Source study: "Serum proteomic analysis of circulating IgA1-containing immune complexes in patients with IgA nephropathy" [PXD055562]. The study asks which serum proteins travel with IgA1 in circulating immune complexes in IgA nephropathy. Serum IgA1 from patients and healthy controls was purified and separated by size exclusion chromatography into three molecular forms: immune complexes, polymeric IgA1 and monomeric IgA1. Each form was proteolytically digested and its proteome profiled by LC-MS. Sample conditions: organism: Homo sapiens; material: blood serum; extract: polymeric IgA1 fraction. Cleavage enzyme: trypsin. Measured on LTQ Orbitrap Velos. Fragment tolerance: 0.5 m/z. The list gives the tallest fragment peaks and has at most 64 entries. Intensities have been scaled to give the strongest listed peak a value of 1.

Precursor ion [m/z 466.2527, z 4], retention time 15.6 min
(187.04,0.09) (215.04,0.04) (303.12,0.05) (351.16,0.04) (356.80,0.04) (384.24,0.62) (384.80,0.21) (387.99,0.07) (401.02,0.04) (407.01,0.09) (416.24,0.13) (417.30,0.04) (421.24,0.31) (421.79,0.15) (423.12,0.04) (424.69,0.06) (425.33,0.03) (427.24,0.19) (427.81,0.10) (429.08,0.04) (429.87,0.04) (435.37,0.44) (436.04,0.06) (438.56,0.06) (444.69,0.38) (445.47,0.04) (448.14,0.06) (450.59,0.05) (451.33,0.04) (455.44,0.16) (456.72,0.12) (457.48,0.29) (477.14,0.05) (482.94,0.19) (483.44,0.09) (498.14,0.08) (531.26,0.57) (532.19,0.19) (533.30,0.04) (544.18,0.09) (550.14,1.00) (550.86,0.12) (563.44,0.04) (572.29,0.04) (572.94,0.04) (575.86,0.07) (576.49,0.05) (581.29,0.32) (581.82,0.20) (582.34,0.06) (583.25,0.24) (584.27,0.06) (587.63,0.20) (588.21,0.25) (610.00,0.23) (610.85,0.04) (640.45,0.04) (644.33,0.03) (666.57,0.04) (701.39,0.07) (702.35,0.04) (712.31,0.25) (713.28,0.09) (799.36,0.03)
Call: TLRPDESKPHGIDIQR (99%)
Chemical formula: C79H132N26O26 | Theoretical neutral mass: 1860.9806 Da | Error: +0.6 ppm | Precursor neutral mass: 1860.982 Da | Termini: one end was not made by the enzyme
Peak annotations: 550.14 (y14^3) | 384.24 (y10^3) | 531.26 (y4) | 444.69 (b12^3) | 581.29 (b10^2) | 712.31 (b6) | 583.25 (b5) | 610.00 (b11^2) | 455.44 (b8-H2O^2) | 416.24 (y3) | 713.28 (b6+i) | 407.01 (b11^3) | 187.04 (a2) | 575.86 (y10^2) | 701.39 (y6) | 584.27 (b5+i) | 303.12 (y2) | 640.45 (y11^2) | 215.04 (b2) | 702.35 (y6+i) | 666.57 (b12^2) | 417.30 (y3+i) | 644.33 (y5) | 799.36 (b7)